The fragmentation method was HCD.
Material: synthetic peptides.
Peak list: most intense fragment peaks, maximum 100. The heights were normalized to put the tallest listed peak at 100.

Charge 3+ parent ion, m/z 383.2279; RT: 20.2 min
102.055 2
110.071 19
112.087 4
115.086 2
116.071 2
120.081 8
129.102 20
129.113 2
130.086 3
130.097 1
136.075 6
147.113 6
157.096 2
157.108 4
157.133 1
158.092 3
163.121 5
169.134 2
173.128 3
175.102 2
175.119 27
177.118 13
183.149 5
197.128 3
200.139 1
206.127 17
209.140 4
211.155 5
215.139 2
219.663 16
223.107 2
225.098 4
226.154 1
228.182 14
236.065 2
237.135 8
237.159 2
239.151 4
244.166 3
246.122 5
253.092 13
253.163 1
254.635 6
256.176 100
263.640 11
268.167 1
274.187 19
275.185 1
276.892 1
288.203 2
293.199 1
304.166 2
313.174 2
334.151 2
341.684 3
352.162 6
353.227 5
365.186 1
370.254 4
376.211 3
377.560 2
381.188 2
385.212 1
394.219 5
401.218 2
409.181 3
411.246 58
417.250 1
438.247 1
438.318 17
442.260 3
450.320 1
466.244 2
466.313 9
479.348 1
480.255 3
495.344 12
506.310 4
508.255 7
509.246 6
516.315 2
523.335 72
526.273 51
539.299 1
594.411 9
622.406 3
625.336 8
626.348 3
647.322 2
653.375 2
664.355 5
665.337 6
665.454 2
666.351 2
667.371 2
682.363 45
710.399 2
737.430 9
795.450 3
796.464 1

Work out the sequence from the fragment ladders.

The neutral mass of the precursor (m/z 383.2279, 3+) is 1146.662 Da.

Beginning at water plus a proton (19.018), read the y ions from the C-terminus:
y1 175.119: +156.101 = R
y2 274.187: +99.068 = V
y3 411.246: +137.059 = H
y4 526.273: +115.027 = D
y5 625.336: +99.063 = V
y6 682.363: +57.027 = G
y7 795.450: +113.087 = L/I
Step from the last y ion to MH+: 352.22 = a gap, left open

The b series goes from the N-terminus, and its starting value is a proton (1.007):
b2 256.176: +255.169 = perhaps R + V (order unknown)
b3 353.227: +97.051 = P
b4 466.313: +113.086 = L/I
b5 523.335: +57.022 = G
b6 622.406: +99.071 = V
b7 737.430: +115.024 = D
Step from the final b ion to the whole peptide (MH+ - H2O): 392.23 = a gap, left open

That gives [gap 255.169]PLGVDHVR; these steps do not settle the rest. L stands for leucine or isoleucine, which have the same mass.

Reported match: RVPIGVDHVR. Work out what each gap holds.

RV accounts for the 255.169 gap (calc. 255.170).
The whole peptide comes to 1146.662 Da, against 1146.662 measured.

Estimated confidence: 99%
Explained peaks: 175.119 is y1; 274.187 is y2; 411.246 is y3; 206.127 is y3 2+; 526.273 is y4; 263.640 is y4 2+; 625.336 is y5; 313.174 is y5 2+; 682.363 is y6; 341.684 is y6 2+; 795.450 is y7; 256.176 is b2; 353.227 is b3; 177.118 is b3 2+; 466.313 is b4; 523.335 is b5; 622.406 is b6; 737.430 is b7; 157.108 is y1-H2O; 158.092 is y1-NH3; 394.219 is y3-NH3; 509.246 is y4-NH3; 254.635 is y4-H2O 2+; 304.166 is y5-H2O 2+; 664.355 is y6-H2O; 665.337 is y6-NH3; 239.151 is b2-NH3; 120.081 is b2-NH3 2+; 506.310 is b5-NH3; 253.163 is b5-H2O 2+; 129.113 is a1; 228.182 is a2; 438.318 is a4; 594.411 is a6; 129.102 is internal GV-CO; 157.096 is internal GV; 169.134 is internal VP-CO; 197.128 is internal VP; 209.140 is internal HV-CO; 225.098 is internal DH-CO; 237.135 is internal HV; 253.092 is internal DH; 268.167 is internal PIG; 352.162 is internal VDH; 409.181 is internal GVDH; 110.071 is immonium H; 112.087 is immonium R-NH3